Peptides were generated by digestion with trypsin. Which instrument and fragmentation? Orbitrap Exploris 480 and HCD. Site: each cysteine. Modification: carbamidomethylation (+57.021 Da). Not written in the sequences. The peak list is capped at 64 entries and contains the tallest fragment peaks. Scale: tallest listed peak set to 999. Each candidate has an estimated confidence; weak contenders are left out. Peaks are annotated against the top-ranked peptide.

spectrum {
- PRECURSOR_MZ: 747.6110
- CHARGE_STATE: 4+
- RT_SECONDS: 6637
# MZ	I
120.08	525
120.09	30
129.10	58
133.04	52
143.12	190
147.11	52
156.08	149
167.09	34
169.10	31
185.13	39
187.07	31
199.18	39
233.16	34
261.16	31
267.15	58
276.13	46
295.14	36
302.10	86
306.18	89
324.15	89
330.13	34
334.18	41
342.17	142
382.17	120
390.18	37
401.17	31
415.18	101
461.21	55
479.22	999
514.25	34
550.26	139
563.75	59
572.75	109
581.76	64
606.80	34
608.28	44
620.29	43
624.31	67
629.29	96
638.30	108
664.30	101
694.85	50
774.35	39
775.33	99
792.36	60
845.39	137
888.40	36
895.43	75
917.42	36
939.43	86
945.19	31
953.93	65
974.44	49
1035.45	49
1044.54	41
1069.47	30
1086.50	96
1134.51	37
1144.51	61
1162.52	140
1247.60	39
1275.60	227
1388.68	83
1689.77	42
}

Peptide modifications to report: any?
No, there is none to report.

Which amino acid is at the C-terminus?
Histidine, i.e. H.

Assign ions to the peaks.
y1 = 156.08; y3 = 382.17; y4 = 479.22; y5 = 550.26; y6 = 664.30; y7 = 792.36; y8 = 939.43; y9 = 1086.50; b9 = 974.44; b11 = 1162.52; b11++ = 581.76; b12 = 1275.60; b12++ = 638.30; b13 = 1388.68; b13++ = 694.85; b16 = 1689.77; b16++ = 845.39; y4-H2O = 461.21; y7-H2O = 774.35; y7-NH3 = 775.33; y9-NH3 = 1069.47; b11-H2O = 1144.51; b11-H2O++ = 572.75; b12-H2O++ = 629.29; a12 = 1247.60; int. AP = 169.10; int. IA = 185.13; int. AD = 187.07; int. IF-CO = 233.16; int. IF = 261.16; int. FF-CO = 267.15; int. FQ = 276.13; int. FF = 295.14; int. ADD = 302.10; int. PPE = 324.15; int. DDV = 330.13; int. FQN = 390.18; int. ADDV = 401.17; int. IADD = 415.18; F immonium = 120.08

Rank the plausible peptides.
MDDGQVRTASTIIADDVIFFQNAPPEH [firm, 99%]

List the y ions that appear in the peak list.
y1, y3, y4, y5, y6, y7, y8 and y9.